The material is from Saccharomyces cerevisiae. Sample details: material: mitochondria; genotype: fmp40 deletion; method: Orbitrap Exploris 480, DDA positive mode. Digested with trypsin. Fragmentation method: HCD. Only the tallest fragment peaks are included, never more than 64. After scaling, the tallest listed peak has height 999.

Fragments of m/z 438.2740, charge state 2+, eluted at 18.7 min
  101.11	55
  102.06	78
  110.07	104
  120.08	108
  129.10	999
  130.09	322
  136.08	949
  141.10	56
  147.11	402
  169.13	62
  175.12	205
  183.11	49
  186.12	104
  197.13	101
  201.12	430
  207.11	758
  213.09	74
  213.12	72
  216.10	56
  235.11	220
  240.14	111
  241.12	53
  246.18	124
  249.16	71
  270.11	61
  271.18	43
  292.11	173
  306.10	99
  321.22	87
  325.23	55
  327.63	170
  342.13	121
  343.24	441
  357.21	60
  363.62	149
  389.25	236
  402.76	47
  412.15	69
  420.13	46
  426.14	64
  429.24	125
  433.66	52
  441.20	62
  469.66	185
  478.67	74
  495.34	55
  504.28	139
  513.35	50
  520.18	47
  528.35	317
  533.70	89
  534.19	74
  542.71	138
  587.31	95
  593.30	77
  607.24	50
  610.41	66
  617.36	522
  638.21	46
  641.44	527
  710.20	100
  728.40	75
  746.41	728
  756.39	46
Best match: AYLGKPVK
Reliability: 99%
Modifications: none
Monoisotopic mass: 874.5276 Da
Backbone bonds with an ion: 6 of 7
Organism: Saccharomyces cerevisiae
Neutral mass: 874.533 Da
Cleavage: one end was not made by the enzyme
Stretches of unproven order: G4-K5
Fragment ions: 101.11 imm K, 129.10 y1-H2O, 130.09 y1-NH3, 136.08 imm Y, 147.11 y1, 207.11 a2, 235.11 b2, 246.18 y2, 321.22 y6++, 325.23 y3-H2O, 343.24 y3, 402.76 y7++, 528.35 y5, 641.44 y6